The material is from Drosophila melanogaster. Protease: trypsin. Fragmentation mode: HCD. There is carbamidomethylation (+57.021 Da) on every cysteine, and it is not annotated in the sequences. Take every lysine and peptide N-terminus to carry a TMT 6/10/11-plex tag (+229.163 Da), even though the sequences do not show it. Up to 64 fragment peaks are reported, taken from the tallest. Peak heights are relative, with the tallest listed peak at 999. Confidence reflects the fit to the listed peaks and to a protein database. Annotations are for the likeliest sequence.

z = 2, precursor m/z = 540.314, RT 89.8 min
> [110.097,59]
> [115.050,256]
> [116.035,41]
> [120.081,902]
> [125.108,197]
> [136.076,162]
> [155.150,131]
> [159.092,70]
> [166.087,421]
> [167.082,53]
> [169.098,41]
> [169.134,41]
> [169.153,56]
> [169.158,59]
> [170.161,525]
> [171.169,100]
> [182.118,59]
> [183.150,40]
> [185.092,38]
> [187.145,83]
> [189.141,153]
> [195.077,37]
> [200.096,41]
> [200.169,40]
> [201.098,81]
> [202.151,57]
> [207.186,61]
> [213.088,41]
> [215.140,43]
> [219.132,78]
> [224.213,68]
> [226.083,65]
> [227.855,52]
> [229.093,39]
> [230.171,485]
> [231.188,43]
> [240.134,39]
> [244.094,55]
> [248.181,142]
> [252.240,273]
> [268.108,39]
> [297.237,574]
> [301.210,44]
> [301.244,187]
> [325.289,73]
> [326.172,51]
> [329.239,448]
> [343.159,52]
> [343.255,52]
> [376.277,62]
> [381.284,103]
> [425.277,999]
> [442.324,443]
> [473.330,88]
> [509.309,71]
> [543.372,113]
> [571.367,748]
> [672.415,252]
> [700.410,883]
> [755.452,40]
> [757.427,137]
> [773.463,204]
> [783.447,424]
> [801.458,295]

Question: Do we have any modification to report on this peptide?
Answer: No reportable modification.

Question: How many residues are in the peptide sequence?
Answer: 7 amino acid residues.

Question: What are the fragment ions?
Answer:
| m/z | ion |
|---|---|
| 120.081 | imm. F |
| 166.087 | y1 |
| 187.145 | internal TL-CO |
| 215.140 | internal TL |
| 230.171 | cleaved tag |
| 301.244 | a1 |
| 329.239 | b1 |
| 442.324 | b2 |
| 543.372 | a3 |
| 571.367 | b3 |
| 672.415 | a4 |
| 700.410 | b4 |
| 773.463 | a5 |
| 783.447 | b5-H2O |
| 801.458 | b5 |

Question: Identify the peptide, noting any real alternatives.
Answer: VLEETLF
Match confidence: 99%

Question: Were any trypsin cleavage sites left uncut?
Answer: Missed cleavages: none.

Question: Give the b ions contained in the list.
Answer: b1, b2, b3, b4 and b5.

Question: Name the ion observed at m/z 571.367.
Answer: That's b3 at m/z 571.367, in other words the first 3 residues (VLE), charge 1+.